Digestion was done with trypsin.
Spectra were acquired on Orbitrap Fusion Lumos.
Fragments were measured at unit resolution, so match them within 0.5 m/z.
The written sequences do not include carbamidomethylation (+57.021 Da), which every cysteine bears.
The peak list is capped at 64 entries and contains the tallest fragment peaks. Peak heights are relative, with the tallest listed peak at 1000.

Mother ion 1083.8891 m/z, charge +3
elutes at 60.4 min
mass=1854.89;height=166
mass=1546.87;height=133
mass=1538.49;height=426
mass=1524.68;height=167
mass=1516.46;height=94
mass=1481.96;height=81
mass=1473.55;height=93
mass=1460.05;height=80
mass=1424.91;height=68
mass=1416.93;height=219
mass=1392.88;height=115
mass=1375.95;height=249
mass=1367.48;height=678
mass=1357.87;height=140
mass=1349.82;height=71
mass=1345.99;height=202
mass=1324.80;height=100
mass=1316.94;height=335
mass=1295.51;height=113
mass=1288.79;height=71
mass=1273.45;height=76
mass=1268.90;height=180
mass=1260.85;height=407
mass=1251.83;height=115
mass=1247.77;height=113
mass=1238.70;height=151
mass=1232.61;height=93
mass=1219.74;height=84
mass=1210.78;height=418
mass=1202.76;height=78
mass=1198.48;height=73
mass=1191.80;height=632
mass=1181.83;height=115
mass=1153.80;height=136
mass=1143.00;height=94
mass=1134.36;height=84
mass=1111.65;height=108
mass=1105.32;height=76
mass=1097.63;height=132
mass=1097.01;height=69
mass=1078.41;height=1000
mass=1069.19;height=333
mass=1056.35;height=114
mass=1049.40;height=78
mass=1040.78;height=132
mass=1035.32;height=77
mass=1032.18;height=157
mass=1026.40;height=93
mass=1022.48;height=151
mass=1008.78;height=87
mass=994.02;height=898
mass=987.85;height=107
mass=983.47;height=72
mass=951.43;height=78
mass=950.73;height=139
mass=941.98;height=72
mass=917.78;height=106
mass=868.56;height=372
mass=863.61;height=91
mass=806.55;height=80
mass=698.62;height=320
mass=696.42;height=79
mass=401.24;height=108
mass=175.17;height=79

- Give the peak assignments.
  994.02	y25+++
1191.80	b21++
1538.49	b27++
868.56	y7
698.62	y11++
1375.95	y23++
1268.90	y21++
1524.68	y12
1854.89	b17
1032.18	y26+++
1022.48	b10-H2O
950.73	y24+++
1040.78	b10 or y17-NH3++
1392.88	b25++
401.24	b4
1111.65	y9
917.78	y23+++
863.61	y14++ or b16++
1134.36	b20++
806.55	y13++
696.42	b7-H2O
175.17	y1
1049.40	y17++
1105.32	y18++
983.47	y8

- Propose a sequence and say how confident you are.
  GVDEVTIVNILTNRNSEQRQDIAFAYQR [99%]

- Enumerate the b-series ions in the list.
  b4, b17, b20, b21, b25 and b27.

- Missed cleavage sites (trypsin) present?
  Yes; the enzyme missed 2, after R14 and R19.

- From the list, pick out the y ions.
  y1, y7, y8, y9, y11, y12, y13, y17, y18, y21, y23, y24, y25 and y26.

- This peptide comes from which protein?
  Annexin (ANXA2, A0ABM5EYN8), residues 50 to 77.